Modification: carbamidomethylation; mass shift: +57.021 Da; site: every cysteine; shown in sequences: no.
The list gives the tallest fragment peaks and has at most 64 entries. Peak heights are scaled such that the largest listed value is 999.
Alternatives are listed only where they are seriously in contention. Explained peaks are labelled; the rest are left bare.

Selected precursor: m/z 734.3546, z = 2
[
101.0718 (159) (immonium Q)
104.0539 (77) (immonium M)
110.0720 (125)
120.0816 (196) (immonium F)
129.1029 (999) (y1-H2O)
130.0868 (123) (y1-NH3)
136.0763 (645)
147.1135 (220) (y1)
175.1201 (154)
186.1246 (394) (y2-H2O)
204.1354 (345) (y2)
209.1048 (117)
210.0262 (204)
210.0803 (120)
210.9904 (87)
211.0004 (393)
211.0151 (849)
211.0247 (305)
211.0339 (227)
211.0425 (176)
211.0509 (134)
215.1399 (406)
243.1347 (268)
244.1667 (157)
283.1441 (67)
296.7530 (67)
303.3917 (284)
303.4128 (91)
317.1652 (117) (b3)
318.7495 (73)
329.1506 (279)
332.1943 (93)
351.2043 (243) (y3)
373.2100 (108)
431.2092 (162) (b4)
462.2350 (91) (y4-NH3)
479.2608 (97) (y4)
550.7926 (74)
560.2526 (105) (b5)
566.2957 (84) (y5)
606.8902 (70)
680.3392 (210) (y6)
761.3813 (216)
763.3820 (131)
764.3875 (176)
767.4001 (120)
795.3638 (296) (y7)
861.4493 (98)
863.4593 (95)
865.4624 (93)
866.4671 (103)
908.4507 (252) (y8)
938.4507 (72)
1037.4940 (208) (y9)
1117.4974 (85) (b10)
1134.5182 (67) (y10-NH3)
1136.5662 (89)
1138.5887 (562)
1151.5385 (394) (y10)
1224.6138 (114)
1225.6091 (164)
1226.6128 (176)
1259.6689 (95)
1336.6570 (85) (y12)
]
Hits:
1. MGKNELDNSQFGK (prob. 99%)
Modified residues: none
Formula: C61H98N18O22S
Share of listed intensity explained: 39%
Cleavages seen: 11 of 12
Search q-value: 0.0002
Neutral mass: 1466.695 Da

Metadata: The sample analysed here came from Drosophila melanogaster. Proteolysis was carried out with trypsin. MS2 fragmentation method: HCD.